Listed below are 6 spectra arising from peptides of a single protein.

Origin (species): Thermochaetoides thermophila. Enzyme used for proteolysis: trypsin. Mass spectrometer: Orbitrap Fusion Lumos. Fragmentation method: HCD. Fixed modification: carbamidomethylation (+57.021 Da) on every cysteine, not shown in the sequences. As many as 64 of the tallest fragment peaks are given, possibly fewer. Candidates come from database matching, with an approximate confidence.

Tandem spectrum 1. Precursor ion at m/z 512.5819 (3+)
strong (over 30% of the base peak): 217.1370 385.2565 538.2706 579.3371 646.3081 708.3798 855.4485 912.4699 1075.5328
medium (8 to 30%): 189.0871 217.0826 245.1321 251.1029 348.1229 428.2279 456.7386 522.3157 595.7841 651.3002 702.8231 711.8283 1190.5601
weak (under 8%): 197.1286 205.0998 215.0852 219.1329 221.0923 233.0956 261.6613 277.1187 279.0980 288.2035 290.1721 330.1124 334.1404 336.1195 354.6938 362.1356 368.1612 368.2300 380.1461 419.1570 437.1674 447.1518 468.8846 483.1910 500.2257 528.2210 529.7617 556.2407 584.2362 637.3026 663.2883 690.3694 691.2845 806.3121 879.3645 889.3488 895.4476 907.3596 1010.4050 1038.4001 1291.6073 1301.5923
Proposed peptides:
#1 IMTDYGFEGHPLR (prob. 0.99)
Fragment annotation: y2 at 288.2035, y3 at 385.2565, y4 at 522.3157, y4²⁺ at 261.6613, y5 at 579.3371, y5²⁺ at 290.1721, y6 at 708.3798, y6²⁺ at 354.6938, y7 at 855.4485, y7²⁺ at 428.2279, y8 at 912.4699, y8²⁺ at 456.7386, y9 at 1075.5328, y9²⁺ at 538.2706, y10 at 1190.5601, y10²⁺ at 595.7841, y11 at 1291.6073, y11²⁺ at 646.3081, y12²⁺ at 711.8283, b2 at 245.1321, y3-NH3 at 368.2300, y6-H2O at 690.3694, y8-NH3 at 895.4476, y9-NH3²⁺ at 529.7617, y11-H2O²⁺ at 637.3026, y12-H2O²⁺ at 702.8231, b6-H2O at 663.2883, a2 at 217.1370, int. TD-CO at 189.0871, int. MT-CO at 205.0998, int. MT-H2O at 215.0852, int. TD at 217.0826, int. YG at 221.0923, int. MT at 233.0956, int. DY-CO at 251.1029, int. FE at 277.1187, int. DY at 279.0980, int. MTD-H2O at 330.1124, int. GFE at 334.1404, int. DYG at 336.1195, int. MTD at 348.1229, int. TDY-H2O at 362.1356, int. YGF at 368.1612, int. TDY at 380.1461, int. TDYG at 437.1674, int. DYGF at 483.1910

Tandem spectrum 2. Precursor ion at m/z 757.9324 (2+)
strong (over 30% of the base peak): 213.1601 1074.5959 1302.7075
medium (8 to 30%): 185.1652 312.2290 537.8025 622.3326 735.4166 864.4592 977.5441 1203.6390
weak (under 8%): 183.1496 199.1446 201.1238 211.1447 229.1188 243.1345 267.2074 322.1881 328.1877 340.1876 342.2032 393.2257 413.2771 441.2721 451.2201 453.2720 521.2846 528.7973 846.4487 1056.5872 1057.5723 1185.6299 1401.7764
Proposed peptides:
#1 IVVEPLELTQAFR (prob. 0.99)
Fragment annotation: y2 at 322.1881, y3 at 393.2257, y4 at 521.2846, y5 at 622.3326, y6 at 735.4166, y7 at 864.4592, y8 at 977.5441, y9 at 1074.5959, y9²⁺ at 537.8025, y10 at 1203.6390, y11 at 1302.7075, y12 at 1401.7764, b2 at 213.1601, b3 at 312.2290, b4 at 441.2721, y7-H2O at 846.4487, y9-H2O at 1056.5872, y9-NH3 at 1057.5723, y9-H2O²⁺ at 528.7973, y10-H2O at 1185.6299, a2 at 185.1652, a4 at 413.2771, int. PL-CO at 183.1496, int. VV at 199.1446, int. VE-CO at 201.1238, int. PL at 211.1447, int. VE at 229.1188, int. LE at 243.1345, int. VVE at 328.1877, int. EPL at 340.1876, int. PLEL at 453.2720

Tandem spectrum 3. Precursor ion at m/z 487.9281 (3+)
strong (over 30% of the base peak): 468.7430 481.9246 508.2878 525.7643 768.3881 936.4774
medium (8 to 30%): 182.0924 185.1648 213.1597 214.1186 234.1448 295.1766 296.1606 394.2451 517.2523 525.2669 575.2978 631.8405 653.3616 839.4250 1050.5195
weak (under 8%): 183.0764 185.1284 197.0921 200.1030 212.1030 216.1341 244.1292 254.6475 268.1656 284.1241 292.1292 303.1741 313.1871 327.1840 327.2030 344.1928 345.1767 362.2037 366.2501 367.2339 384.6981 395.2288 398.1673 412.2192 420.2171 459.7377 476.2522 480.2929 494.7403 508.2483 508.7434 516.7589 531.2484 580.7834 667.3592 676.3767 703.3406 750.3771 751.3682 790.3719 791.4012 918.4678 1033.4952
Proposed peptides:
#1 QALVNPADKYQSK (prob. 0.99)
Fragment annotation: y2 at 234.1448, y3 at 362.2037, y4 at 525.2669, y5 at 653.3616, y5²⁺ at 327.1840, y6 at 768.3881, y6²⁺ at 384.6981, y7 at 839.4250, y7²⁺ at 420.2171, y8 at 936.4774, y8²⁺ at 468.7430, y9 at 1050.5195, y9²⁺ at 525.7643, y10²⁺ at 575.2978, y11²⁺ at 631.8405, y12²⁺ at 667.3592, b2 at 200.1030, b3 at 313.1871, y2-H2O at 216.1341, y3-H2O at 344.1928, y3-NH3 at 345.1767, y6-H2O at 750.3771, y6-NH3 at 751.3682, y8-H2O at 918.4678, y8-H2O²⁺ at 459.7377, y9-NH3 at 1033.4952, y9-H2O²⁺ at 516.7589, y9-NH3²⁺ at 517.2523, b2-H2O at 182.0924, b2-NH3 at 183.0764, b3-H2O at 295.1766, b3-NH3 at 296.1606, b4-H2O at 394.2451, b4-NH3 at 395.2288, b5-H2O at 508.2878, b7-H2O at 676.3767, b8-H2O at 791.4012, prec-H2O³⁺ at 481.9246, int. AL at 185.1284, int. LV-CO at 185.1648, int. NP at 212.1030, int. LV at 213.1597, int. VN at 214.1186, int. DK at 244.1292, int. PAD at 284.1241, int. YQ at 292.1292, int. LVN at 327.2030, int. NPAD at 398.1673, int. PADK at 412.2192, int. PADKYQ at 703.3406

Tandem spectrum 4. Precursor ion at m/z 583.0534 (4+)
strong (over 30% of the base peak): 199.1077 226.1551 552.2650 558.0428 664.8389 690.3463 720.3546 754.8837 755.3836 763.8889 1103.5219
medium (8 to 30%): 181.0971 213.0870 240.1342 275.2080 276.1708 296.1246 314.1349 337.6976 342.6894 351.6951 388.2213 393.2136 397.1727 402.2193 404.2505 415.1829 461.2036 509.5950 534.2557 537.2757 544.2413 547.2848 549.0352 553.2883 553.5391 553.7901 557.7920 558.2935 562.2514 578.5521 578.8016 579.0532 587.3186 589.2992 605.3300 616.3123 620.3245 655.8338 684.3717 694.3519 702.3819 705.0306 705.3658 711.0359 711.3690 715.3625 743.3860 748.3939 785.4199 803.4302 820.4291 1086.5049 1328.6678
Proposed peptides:
#1 TPDTFKLPTPKPEEQSEEKK (prob. 0.99)
Fragment annotation: y2 at 275.2080, y3 at 404.2505, y5 at 620.3245, y9 at 1103.5219, y9²⁺ at 552.2650, y10²⁺ at 616.3123, y11 at 1328.6678, y11²⁺ at 664.8389, y12²⁺ at 715.3625, y13²⁺ at 763.8889, y13³⁺ at 509.5950, y14²⁺ at 820.4291, y14³⁺ at 547.2848, y18³⁺ at 711.0359, y19³⁺ at 743.3860, y19⁴⁺ at 557.7920, b2 at 199.1077, b3 at 314.1349, b4 at 415.1829, b5 at 562.2514, b6 at 690.3463, b7 at 803.4302, b7²⁺ at 402.2193, y9-NH3 at 1086.5049, y11-H2O²⁺ at 655.8338, y13-H2O²⁺ at 754.8837, b2-H2O at 181.0971, b3-H2O at 296.1246, b4-H2O at 397.1727, b5-H2O at 544.2413, b7-H2O at 785.4199, b7-H2O²⁺ at 393.2136, b11-NH3²⁺ at 605.3300, a5 at 534.2557, prec-H2O⁴⁺ at 578.5521, prec-NH3⁴⁺ at 578.8016, int. PD at 213.0870, int. PK at 226.1551, int. FK at 276.1708, int. PDTF at 461.2036, int. PDTFK at 589.2992, int. PDTFKL at 702.3819, y19⁴⁺ iso1 at 558.0428, y19⁴⁺ iso2 at 558.2935, prec-NH3⁴⁺ iso1 at 579.0532, y18³⁺ iso1 at 711.3690, y13-H2O²⁺ iso1 at 755.3836

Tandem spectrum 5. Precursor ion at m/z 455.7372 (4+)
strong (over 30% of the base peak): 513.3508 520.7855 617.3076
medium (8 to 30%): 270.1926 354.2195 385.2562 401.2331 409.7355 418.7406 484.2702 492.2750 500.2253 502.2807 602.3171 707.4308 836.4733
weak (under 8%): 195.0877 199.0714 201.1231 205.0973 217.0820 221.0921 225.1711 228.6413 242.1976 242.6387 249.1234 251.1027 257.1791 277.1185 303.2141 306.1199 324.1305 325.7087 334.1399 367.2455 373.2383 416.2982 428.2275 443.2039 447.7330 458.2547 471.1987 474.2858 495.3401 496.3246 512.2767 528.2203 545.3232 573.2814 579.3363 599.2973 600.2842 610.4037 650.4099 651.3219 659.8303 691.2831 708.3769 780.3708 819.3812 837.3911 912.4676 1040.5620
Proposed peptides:
#1 RIMTDYGFEGHPLRK (prob. 0.99)
Fragment annotation: y2 at 303.2141, y3 at 416.2982, y4 at 513.3508, y4²⁺ at 257.1791, y5 at 650.4099, y5²⁺ at 325.7087, y6 at 707.4308, y6²⁺ at 354.2195, y7 at 836.4733, y7²⁺ at 418.7406, y8²⁺ at 492.2750, y9 at 1040.5620, y9²⁺ at 520.7855, y10²⁺ at 602.3171, y11²⁺ at 659.8303, b2 at 270.1926, b3 at 401.2331, b3²⁺ at 201.1231, b4 at 502.2807, b5 at 617.3076, b6 at 780.3708, b7 at 837.3911, y4-H2O at 495.3401, y4-NH3 at 496.3246, y7-H2O²⁺ at 409.7355, y9-NH3²⁺ at 512.2767, y11-NH3²⁺ at 651.3219, b4-H2O at 484.2702, b4-H2O²⁺ at 242.6387, b5-H2O at 599.2973, b5-NH3 at 600.2842, b7-H2O at 819.3812, a2 at 242.1976, a3 at 373.2383, a4 at 474.2858, int. GH at 195.0877, int. TD-H2O at 199.0714, int. GF at 205.0973, int. TD at 217.0820, int. YG at 221.0921, int. FE-CO at 249.1234, int. FE at 277.1185, int. EGH-H2O at 306.1199, int. EGH at 324.1305, int. GFE at 334.1399, int. PLR at 367.2455, int. FEGH at 471.1987

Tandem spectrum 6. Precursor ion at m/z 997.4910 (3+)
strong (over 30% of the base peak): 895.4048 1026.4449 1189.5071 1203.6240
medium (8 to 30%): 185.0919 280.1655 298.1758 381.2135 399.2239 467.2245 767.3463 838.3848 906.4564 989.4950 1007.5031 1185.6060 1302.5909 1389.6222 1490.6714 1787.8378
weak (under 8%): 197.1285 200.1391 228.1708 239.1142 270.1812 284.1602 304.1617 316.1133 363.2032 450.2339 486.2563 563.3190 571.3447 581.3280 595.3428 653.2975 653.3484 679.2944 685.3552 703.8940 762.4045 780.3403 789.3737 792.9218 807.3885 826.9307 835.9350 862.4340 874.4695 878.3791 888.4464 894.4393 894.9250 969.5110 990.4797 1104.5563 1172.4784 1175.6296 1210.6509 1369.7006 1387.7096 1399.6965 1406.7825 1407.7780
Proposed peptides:
#1 VKTYADEVTPVPSITSLYMGANWYER (prob. 0.99)
Fragment annotation: y2 at 304.1617, y3 at 467.2245, y4 at 653.2975, y5 at 767.3463, y6 at 838.3848, y7 at 895.4048, y8 at 1026.4449, y9 at 1189.5071, y10 at 1302.5909, y11 at 1389.6222, y12 at 1490.6714, y15 at 1787.8378, b2 at 228.1708, b5 at 563.3190, b7 at 807.3885, b8 at 906.4564, b9 at 1007.5031, b10 at 1104.5563, b11 at 1203.6240, b13 at 1387.7096, y7-NH3 at 878.3791, y9-NH3 at 1172.4784, b7-H2O at 789.3737, b8-H2O at 888.4464, b9-H2O at 989.4950, b9-NH3 at 990.4797, b11-H2O at 1185.6060, b13-H2O at 1369.7006, b13-H2O²⁺ at 685.3552, b16-H2O²⁺ at 835.9350, a11 at 1175.6296, int. PS at 185.0919, int. PV at 197.1285, int. VTP-H2O at 280.1655, int. VPS at 284.1602, int. VTP at 298.1758, int. ADE at 316.1133, int. PVPS at 381.2135, int. PSIT at 399.2239, int. PSITS at 486.2563, int. PVPSIT at 595.3428

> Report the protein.
NADH-ubiquinone oxidoreductase 30.4 kDa subunit-like protein (CTHT_0043400, G0S8U1, Chaetomium thermophilum).

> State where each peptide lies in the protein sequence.
QALVNPADKYQSK (67-79), VKTYADEVTPVPSITSLYMGANWYER (167-192), RIMTDYGFEGHPLRK (210-224), IMTDYGFEGHPLR (211-223), IVVEPLELTQAFR (243-255), TPDTFKLPTPKPEEQSEEKK (274-293).

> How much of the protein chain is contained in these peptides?
Together they cover 87 out of 293 residues (30%).